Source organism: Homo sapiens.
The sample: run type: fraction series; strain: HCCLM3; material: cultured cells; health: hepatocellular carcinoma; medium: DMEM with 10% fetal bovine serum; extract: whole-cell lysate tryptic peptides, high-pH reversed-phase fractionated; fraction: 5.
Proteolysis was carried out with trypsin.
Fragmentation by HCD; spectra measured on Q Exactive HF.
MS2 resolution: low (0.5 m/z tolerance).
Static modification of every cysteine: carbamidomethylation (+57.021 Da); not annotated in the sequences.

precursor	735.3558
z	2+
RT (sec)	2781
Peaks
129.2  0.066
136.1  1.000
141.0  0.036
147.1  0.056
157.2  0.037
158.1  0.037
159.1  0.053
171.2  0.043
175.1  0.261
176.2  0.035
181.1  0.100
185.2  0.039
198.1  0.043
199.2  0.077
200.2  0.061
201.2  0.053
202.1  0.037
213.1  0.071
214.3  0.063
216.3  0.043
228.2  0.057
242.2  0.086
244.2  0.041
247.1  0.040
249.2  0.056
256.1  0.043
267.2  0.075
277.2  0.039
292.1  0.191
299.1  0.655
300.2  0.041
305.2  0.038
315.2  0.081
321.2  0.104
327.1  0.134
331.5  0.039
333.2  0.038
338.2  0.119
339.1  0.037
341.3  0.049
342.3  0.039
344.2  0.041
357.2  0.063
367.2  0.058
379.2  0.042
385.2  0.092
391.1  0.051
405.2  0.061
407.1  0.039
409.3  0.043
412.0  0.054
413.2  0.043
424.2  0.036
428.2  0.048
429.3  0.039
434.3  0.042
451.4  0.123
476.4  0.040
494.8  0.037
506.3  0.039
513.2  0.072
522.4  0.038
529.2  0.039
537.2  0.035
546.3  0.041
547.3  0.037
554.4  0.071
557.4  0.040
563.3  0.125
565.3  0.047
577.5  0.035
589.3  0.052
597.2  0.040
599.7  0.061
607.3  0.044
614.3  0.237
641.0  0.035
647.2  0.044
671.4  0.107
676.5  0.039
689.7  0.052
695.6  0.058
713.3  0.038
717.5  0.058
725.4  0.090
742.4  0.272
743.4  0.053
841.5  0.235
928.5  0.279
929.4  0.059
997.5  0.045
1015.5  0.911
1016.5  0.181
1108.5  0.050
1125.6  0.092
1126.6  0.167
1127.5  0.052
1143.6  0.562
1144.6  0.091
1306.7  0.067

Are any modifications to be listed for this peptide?
No modification to report.

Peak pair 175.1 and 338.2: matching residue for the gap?
Delta = 163.1; match: tyrosine (Y) (residue mass 163.1).

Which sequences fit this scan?
YYQSSVQYLYR (very strong)

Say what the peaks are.
157.2 y1-H2O | 158.1 y1-NH3 | 175.1 y1 | 299.1 a2 | 321.2 y2-NH3 | 327.1 b2 | 338.2 y2 | 451.4 y3 | 563.3 y9-H2O++ | 614.3 y4 | 725.4 y5-NH3 | 742.4 y5 | 743.4 y5 13C | 841.5 y6 | 928.5 y7 | 929.4 y7 13C | 997.5 y8-H2O | 1015.5 y8 | 1016.5 y8 13C | 1125.6 y9-H2O | 1126.6 y9-NH3 | 1127.5 y9-NH3 13C | 1143.6 y9 | 1144.6 y9 13C | 1306.7 y10

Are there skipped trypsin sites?
No.

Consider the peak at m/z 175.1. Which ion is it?
m/z 175.1: y1, the last residue (R), charge 1+.